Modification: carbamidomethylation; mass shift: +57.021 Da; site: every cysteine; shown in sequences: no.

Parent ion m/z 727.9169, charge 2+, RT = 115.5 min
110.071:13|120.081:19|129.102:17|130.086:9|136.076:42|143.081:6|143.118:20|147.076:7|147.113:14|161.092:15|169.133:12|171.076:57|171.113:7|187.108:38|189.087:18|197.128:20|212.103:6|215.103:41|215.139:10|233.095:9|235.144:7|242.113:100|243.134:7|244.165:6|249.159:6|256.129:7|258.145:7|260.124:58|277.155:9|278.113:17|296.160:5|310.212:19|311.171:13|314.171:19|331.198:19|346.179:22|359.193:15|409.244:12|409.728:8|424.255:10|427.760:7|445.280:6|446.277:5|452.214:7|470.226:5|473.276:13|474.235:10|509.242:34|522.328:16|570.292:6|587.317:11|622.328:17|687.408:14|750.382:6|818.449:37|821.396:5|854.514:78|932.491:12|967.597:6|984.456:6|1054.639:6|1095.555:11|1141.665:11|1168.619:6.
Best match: DVVSSLPPTIIWK
Confidence: 0.99
Modified residues: none
Formula: C69H111N15O19
Intensity explained: 27%
Cleavages seen: 7 of 12
Interpreted peaks:
129.10,y1-H2O
130.09,y1-NH3
147.11,y1
187.11,a2
215.10,b2
296.16,b3-H2O
314.17,b3
409.24,internal LPPT
427.76,y7 2+
446.28,y3
470.23,b5-H2O
522.33,internal PPTII
854.51,y7
967.60,y8
1054.64,y9
1141.67,y10

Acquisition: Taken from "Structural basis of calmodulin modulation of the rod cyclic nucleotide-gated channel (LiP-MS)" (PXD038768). The sample under study is from Bos taurus. The sample: material: rod outer segment membranes. The protease here was trypsin. The spectra come from Orbitrap Exploris 480, and fragmentation was by HCD.